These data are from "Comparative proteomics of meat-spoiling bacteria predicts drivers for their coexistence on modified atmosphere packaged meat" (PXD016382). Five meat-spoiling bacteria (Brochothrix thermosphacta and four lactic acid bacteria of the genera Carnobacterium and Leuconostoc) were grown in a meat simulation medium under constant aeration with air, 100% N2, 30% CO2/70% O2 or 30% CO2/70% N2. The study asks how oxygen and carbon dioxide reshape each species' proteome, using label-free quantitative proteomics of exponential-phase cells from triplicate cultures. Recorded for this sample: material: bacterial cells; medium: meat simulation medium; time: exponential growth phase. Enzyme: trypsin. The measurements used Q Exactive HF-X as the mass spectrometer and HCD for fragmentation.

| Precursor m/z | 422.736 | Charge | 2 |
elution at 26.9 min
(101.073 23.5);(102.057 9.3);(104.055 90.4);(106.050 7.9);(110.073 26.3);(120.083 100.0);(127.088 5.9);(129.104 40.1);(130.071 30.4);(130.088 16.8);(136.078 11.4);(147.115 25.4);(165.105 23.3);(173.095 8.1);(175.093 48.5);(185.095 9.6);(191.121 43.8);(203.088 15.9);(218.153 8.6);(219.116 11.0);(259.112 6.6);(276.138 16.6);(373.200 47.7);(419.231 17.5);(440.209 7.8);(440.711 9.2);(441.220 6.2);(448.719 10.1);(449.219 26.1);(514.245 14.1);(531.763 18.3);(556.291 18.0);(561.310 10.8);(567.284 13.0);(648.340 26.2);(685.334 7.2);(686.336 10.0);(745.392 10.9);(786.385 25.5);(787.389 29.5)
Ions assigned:
ion	m/z
y5	561.31
y6	648.34
y7	745.39
y7++	373.20
Best candidate: VPSAESVR
Est. probability: 0.90
Molecular formula: C35H61N11O13 | Cleavages seen: 3 of 7 | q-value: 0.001 | Protein match: Glutamate-1-semialdehyde 2,1-aminomutase (hemL, A0A1D2KDS5) | Organism: Brochothrix thermosphacta | Observed mass: 843.457 Da | Order not shown by the fragments: A4-R8